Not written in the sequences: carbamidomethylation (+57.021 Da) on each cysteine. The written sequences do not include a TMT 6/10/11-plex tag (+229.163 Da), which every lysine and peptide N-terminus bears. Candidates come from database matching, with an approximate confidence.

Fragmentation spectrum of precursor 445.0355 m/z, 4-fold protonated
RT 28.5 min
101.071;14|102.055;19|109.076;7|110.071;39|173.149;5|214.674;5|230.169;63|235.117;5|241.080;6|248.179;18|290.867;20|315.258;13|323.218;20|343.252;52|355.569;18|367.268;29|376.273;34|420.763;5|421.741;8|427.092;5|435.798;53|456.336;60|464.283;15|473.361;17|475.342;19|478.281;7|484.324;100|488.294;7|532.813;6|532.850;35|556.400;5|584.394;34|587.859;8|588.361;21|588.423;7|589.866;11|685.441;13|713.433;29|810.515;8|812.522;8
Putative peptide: IIQEPPHKK (prob. 99%)
Mods: only the fixed ones; Molecular formula: C74[13C]12H144N17[15N]3O19; Monoisotopic mass: 1776.1230 Da; Precursor error: -5.7 ppm; Bond coverage: 8 of 8; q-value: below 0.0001; Protein match: Transcription elongation regulator 1 (Tcerg1, Q8CGF7); Location: 573-581; Organism: Mus musculus
Interpreted peaks: 376.27 [y1], 367.27 [y2^2+], 435.80 [y3^2+], 290.87 [y3^3+], 484.32 [y4^2+], 323.22 [y4^3+], 532.85 [y5^2+], 355.57 [y5^3+], 343.25 [b1], 456.34 [b2], 584.39 [b3], 713.43 [b4], 588.36 [y6-H2O^2+], 315.26 [a1], 556.40 [a3], 685.44 [a4], 235.12 [internal PH], 101.07 [imm(Q)], 102.06 [imm(E)], 110.07 [imm(H)], 230.17 [intact tag]

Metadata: Derived from Mus musculus. Conditions of this sample: material: CD4+ T cell blasts; extract: streptavidin affinity purification; mixed: p110δ-AviTag vs control pull-down, unstimulated vs TCR-stimulated. The protease used was trypsin. Instrument = Q Exactive Plus; fragmentation = HCD.